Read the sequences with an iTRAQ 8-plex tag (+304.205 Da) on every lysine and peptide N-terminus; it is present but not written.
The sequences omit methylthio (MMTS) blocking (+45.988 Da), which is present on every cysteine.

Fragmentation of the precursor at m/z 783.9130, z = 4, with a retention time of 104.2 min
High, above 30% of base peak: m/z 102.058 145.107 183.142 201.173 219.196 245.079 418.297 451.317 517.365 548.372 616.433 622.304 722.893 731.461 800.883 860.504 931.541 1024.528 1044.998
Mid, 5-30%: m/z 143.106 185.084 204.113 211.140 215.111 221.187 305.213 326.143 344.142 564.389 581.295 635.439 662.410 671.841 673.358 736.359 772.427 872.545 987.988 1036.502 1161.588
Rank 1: LVVDEAINDDNSVVALHPDTMEK (prob. 0.99)
Error: -1.3 ppm
Precursor neutral mass: 3131.623 Da
Stretches of unproven order: I7-N8, D9-S12, A15-L16, P18-E22
Fragment ions: 451.32 [y1], 1024.53 [y6], 1161.59 [y7], 581.30 [y7²⁺], 673.36 [y9²⁺], 722.89 [y10²⁺], 772.43 [y11²⁺], 987.99 [y15²⁺], 418.30 [b1], 517.37 [b2], 616.43 [b3], 731.46 [b4], 860.50 [b5], 931.54 [b6], 1036.50 [y16-NH3²⁺], 245.08 [int. DE], 305.21 [intact tag]

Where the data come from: The study covers Lupinus albus and Lupinus mutabilis. The digesting enzyme was trypsin. Acquired on Q Exactive.